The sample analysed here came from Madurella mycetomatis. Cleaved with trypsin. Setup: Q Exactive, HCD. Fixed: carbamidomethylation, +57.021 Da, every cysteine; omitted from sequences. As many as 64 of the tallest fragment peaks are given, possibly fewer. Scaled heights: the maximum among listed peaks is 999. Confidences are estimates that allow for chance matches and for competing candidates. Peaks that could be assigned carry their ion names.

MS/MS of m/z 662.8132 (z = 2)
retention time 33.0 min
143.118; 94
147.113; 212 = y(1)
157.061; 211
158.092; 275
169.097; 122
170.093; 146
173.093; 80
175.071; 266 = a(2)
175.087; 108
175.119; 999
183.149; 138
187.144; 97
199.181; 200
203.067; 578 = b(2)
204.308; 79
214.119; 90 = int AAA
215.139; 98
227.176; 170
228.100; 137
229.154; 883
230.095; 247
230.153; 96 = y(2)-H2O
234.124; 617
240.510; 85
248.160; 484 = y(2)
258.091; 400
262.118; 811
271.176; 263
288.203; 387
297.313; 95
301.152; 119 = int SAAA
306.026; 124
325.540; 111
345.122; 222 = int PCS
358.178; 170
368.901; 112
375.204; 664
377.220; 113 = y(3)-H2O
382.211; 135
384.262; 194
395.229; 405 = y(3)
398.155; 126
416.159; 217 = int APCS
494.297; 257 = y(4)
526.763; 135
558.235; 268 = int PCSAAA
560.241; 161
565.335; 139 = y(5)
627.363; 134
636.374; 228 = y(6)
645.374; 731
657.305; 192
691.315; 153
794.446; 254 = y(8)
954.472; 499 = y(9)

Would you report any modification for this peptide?
No, nothing to report.

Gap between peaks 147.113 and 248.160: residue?
With a residue mass of 101.048, threonine (T) matches the gap of 101.047.

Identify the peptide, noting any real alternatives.
#1 SDAPCSAAAVFTK | very strong, 99%

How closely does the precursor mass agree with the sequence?
Theoretical m/z 662.8137; mass error -0.8 ppm.

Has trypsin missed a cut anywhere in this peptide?
Missed sites: 0.

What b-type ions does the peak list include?
b2.

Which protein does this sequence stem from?
Arginine biosynthesis bifunctional protein ArgJ, mitochondrial (MMYC01_207976, A0A175VVU7), residues 83 to 95.